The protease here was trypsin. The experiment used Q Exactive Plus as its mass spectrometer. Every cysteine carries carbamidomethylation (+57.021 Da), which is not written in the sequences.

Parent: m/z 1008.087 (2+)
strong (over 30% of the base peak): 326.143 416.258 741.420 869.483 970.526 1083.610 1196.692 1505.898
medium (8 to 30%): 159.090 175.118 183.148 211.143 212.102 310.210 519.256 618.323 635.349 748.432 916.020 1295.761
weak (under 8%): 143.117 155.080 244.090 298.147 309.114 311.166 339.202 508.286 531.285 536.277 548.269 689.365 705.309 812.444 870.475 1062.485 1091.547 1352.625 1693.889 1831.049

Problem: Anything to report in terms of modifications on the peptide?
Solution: Modifications to report: none.

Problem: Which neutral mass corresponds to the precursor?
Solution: The value is 2014.159 Da, the product of (m/z − 1.00728) and 2.

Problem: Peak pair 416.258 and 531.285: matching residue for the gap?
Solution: gap=115.027; residue=aspartate (D); residue mass=115.027

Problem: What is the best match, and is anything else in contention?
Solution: ALPGGNPLVILTGAPLDLQR
P(correct): 99%

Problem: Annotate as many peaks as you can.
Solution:
155.08 int. PG
175.12 y1
183.15 int. LP-CO
211.14 int. LP
212.10 int. NP
310.21 int. PLV
326.14 int. PGGN
339.20 b4
416.26 y3
531.29 y4
536.28 int. PGGNPL
741.42 y6
869.48 y8
916.02 y18^2
970.53 y9
1083.61 y10
1196.69 y11
1295.76 y12
1505.90 y14
1831.05 y18

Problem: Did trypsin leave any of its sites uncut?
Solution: No.

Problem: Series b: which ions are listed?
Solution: b4.

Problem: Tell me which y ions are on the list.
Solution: y1, y3, y4, y6, y8, y9, y10, y11, y12, y14 and y18.

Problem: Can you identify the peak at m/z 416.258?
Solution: That's y3 at m/z 416.258, in other words the last 3 residues (LQR), charge 1+.